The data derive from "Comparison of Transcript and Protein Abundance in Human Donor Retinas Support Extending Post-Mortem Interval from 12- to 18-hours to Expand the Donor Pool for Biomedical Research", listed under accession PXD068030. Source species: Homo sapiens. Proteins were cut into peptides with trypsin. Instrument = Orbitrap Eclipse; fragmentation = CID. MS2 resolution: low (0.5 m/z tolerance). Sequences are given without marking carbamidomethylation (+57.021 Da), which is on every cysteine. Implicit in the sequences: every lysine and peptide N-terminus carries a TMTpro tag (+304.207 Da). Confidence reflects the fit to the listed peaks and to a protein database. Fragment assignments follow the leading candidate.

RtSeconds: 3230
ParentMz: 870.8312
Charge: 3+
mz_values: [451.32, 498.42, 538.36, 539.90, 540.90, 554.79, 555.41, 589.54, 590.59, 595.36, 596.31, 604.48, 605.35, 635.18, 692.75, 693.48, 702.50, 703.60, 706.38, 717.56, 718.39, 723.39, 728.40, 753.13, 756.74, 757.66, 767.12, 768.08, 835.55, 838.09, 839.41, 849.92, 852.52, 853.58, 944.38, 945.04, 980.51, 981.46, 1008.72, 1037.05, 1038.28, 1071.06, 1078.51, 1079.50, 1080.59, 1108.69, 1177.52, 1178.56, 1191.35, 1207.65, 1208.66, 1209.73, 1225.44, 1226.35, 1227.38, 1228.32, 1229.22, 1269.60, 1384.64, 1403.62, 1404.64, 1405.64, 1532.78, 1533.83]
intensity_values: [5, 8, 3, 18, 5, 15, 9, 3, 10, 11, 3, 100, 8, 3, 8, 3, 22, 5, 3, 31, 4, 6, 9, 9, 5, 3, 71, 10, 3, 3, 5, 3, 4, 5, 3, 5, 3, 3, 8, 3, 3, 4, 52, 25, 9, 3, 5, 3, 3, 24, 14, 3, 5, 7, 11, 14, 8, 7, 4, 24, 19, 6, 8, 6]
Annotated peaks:
451.32  y1
538.36  y2
595.36  y3
723.39  y4
852.52  y5
1078.51  y7
539.90  y7++
1177.52  y8
1403.62  y10
702.50  y10++
498.42  b3++
1108.69  b4
554.79  b4++
1207.65  b5
604.48  b5++
717.56  b7++
1532.78  b8
767.12  b8++
944.38  b11++
1008.72  b12++
1037.05  b13++
706.38  y4-NH3
596.31  y3 isotope
1079.50  y7 isotope
1178.56  y8 isotope
1208.66  b5 isotope
1404.64  y10 isotope
1533.83  b8 isotope
Possible identities:
1) EKELVPEVPEEQGSK, probability 0.99
Modifications: only the fixed ones; Share of listed intensity explained: 71%; Bond coverage: 10 of 14; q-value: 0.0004; Protein match: Microtubule-associated protein 1A (MAP1A, P78559); Residues: 592-606; Precursor neutral mass: 2609.472 Da; Residues whose order the peaks leave open: E1-E3, P6-E7, P9-E10